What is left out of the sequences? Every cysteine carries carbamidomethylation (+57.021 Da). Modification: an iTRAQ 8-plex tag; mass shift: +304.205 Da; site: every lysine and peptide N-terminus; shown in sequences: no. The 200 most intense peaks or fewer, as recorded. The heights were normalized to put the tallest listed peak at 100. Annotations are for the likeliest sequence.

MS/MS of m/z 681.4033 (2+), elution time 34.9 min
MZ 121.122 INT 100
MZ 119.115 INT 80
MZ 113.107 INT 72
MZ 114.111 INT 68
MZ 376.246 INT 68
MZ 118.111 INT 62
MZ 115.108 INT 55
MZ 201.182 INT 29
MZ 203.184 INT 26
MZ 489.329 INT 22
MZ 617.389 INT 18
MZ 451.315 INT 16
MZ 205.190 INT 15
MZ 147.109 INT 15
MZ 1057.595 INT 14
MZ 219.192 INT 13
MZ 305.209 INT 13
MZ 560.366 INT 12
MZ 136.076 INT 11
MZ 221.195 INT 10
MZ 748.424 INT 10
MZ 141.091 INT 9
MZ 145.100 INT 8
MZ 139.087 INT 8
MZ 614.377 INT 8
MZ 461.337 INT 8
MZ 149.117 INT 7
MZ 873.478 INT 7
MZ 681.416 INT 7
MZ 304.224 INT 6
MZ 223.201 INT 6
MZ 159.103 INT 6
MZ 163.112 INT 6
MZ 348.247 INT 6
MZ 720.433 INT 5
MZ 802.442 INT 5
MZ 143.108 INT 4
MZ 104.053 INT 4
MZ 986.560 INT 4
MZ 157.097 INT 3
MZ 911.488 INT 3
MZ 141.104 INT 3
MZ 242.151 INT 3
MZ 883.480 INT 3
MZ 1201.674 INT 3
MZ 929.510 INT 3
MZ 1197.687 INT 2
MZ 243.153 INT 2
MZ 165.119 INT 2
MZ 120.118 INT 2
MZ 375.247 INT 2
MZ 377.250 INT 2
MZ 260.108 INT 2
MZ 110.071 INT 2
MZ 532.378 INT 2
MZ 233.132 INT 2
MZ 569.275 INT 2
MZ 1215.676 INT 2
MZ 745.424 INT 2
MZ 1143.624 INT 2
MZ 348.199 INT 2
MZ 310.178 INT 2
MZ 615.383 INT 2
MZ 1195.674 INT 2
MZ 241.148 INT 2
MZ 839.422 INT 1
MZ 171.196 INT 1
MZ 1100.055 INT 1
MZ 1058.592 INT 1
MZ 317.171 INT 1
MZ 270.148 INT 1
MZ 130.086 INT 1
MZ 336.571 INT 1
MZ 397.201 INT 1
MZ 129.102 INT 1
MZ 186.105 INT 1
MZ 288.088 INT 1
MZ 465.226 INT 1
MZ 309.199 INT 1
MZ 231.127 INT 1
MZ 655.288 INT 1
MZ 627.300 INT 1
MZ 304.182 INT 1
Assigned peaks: y1 +K 451.315, y2 +Y 614.377, y3 +M 745.424, y4 +G 802.442, y5 +A 873.478, y6 +I 986.560, b1 +A 376.246, b2 +I 489.329, b3 +A 560.366, b4 +G 617.389, b5 +M 748.424, b6 +Y 911.488, a1 348.247, a2 461.337, a3 532.378, a5 720.433, imm. M 104.053, imm. Y 136.076, intact tag 305.209, reporter ion 113.107, reporter ion 114.111, reporter ion 115.108, reporter ion 118.111, reporter ion 119.115, reporter ion 120.118, reporter ion 121.122, b1 iso1 377.250, y2 iso1 615.383
Assignment: AIAGMYK (firm)
PTMs: only the fixed ones
Chemical formula: C48[13C]14H104N14[15N]2O15S
Calculated mass: 1360.7998 Da
Precursor mass error: -5.7 ppm
Intensity explained: 72%
Bond coverage: 6 of 6
Protein's organism: Capra hircus
Precursor neutral mass: 1360.792 Da
Residues whose order the peaks leave open: none

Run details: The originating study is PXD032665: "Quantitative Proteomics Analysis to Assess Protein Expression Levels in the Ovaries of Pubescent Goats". The sample is from Capra hircus. The sample: strain: Anhui white goat; material: ovary; itraq mix: prepubertal and pubertal ovaries. Proteins were subjected to digestion with trypsin. Spectrometer: Q Exactive HF.